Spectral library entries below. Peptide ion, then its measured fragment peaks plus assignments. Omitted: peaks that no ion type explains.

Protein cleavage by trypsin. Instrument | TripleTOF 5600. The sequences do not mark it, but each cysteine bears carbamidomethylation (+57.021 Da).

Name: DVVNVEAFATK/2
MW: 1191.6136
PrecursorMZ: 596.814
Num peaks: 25
147.112 4 y1
186.122 4 int(VN-CO)
187.105 50 a2
197.089 4 b2-H2O
214.116 17 int(VN)
215.101 54 b2
248.158 12 y2
296.160 4 b3-H2O
313.187 4 int(VVN)
314.171 13 b3
319.196 16 y3
348.156 4 int(EAF)
411.191 4 b4-NH3
428.214 13 b4
466.267 15 y4
527.284 8 b5
537.301 27 y5
648.332 8 y6-H2O
666.342 63 y6
765.410 53 y7
861.441 5 y8-H2O
862.432 10 y8-NH3
879.459 100 y8
961.495 7 y9-NH3
978.527 7 y9
Probability: 0.99

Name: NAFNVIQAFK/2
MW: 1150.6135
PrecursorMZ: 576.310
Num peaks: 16
120.078 27 immonium F
158.093 37 a2
186.086 23 b2
333.158 42 b3
361.185 26 int(FNV)
365.219 35 y3
430.168 17 b4-NH3
447.204 18 b4
476.248 24 y4-NH3
493.284 30 y4
529.242 18 b5-NH3
546.276 21 b5
606.363 59 y5
705.429 44 y6
819.472 100 y7
966.538 18 y8
Probability: 0.99

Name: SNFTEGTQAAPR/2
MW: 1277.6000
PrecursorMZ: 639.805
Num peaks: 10
202.083 32 b2
272.168 44 y2
343.215 31 y3
349.147 28 b3
643.338 22 y6
700.365 98 y7
829.411 81 y8
865.370 18 b8
930.463 100 y9
1077.515 34 y10
Probability: 0.99

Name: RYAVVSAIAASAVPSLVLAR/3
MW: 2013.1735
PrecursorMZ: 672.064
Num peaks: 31
378.240 5 y7++
397.243 3 int(VPSL)
466.274 15 b9++
490.272 3 b4
536.302 9 b11-H2O++
571.388 2 y5
589.343 4 b5
630.350 2 b13++
658.368 2 b6-H2O
676.373 4 b6
719.418 4 a7
729.402 5 b7-H2O
738.453 3 y7-NH3
747.413 34 b7
755.475 100 y7
842.487 2 b8-H2O
854.547 24 y8
860.499 12 b8
925.585 14 y9
931.535 9 b9
1002.577 7 b10
1012.618 15 y10
1071.576 9 b11-H2O
1083.651 11 y11
1089.607 2 b11
1132.646 3 a12
1142.638 8 b12-H2O
1154.679 5 y12
1160.635 10 b12
1231.709 4 a13
1259.698 5 b13
Probability: 0.99